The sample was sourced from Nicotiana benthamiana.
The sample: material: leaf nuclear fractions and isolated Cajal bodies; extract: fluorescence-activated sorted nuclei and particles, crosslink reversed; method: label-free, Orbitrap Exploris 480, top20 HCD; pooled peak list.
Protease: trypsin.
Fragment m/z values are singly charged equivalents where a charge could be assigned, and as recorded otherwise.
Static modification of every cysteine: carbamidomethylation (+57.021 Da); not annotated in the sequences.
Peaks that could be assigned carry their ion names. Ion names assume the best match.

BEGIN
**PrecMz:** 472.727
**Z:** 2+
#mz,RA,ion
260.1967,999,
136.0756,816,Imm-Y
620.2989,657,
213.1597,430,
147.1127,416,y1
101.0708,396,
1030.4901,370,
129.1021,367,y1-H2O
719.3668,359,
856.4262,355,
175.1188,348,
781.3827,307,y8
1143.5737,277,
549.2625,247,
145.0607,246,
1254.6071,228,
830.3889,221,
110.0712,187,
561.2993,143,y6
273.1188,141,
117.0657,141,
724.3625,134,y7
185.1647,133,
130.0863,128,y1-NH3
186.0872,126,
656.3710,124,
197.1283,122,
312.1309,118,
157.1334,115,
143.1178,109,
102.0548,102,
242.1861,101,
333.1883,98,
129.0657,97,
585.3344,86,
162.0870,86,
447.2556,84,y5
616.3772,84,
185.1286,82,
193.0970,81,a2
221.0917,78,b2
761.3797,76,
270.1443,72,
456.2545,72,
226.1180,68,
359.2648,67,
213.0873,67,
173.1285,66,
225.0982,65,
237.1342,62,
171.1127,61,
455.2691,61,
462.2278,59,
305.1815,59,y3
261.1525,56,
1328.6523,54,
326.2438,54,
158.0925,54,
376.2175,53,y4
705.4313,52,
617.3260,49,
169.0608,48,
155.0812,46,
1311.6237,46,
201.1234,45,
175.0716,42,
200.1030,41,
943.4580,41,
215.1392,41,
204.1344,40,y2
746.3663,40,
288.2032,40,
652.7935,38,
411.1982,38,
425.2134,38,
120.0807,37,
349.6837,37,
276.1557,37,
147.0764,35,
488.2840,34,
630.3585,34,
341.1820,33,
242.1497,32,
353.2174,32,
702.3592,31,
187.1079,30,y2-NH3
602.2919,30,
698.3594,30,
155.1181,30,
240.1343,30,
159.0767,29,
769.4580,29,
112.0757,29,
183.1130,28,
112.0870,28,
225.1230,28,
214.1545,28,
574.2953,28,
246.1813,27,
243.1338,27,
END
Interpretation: YGYNAATGK - near certain
Elemental formula: C42H61N11O14
Calculated mass: 943.4399 Da
Intensity explained: 22%
Neutral mass: 943.439 Da